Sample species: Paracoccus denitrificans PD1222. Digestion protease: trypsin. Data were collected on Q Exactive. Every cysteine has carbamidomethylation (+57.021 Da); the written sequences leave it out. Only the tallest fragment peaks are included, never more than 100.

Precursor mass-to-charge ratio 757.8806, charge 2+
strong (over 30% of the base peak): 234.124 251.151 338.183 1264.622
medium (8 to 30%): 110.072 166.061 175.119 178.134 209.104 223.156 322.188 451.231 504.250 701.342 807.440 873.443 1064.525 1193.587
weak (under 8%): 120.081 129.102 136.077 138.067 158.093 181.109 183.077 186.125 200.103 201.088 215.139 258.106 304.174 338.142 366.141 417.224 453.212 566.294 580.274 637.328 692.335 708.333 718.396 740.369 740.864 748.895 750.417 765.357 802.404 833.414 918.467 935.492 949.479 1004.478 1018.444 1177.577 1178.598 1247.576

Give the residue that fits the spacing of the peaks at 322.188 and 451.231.
The observed gap, 129.043, agrees with the residue mass of glutamate (E), 129.043.

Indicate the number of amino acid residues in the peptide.
13 amino acid residues.

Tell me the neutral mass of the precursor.
From (m/z − 1.00728) × 2 we get 1513.747 Da.

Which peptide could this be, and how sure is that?
LHAEEQGLAIDYR
Conf.: 0.99

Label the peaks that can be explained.
- imm H, 110.072
- imm Y, 136.077
- y1-NH3, 158.093
- y1, 175.119
- int. HA-CO, 181.109
- int. AE-H2O, 183.077
- int. AE, 201.088
- int. HA, 209.104
- a2, 223.156
- b2, 251.151
- b3-H2O, 304.174
- b3, 322.188
- y2, 338.183
- b4, 451.231
- y3, 453.212
- y4, 566.294
- b5, 580.274
- y5, 637.328
- y12-H2O(2+), 692.335
- y12(2+), 701.342
- b6, 708.333
- y6, 750.417
- b7, 765.357
- y7, 807.440
- y8-NH3, 918.467
- y8, 935.492
- b9, 949.479
- b11, 1177.577
- y10, 1193.587
- y11, 1264.622

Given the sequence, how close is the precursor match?
The computed m/z is 757.8835; the error is therefore -3.9 ppm.

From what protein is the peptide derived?
Ubiquinone biosynthesis O-methyltransferase (ubiG, A1B582), residues 115 to 127.

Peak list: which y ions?
y1, y2, y3, y4, y5, y6, y7, y8, y10, y11 and y12.

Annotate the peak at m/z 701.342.
The ion y12(2+) gives the peak at m/z 701.342; it corresponds to the last 12 residues (HAEEQGLAIDYR), charge 2+.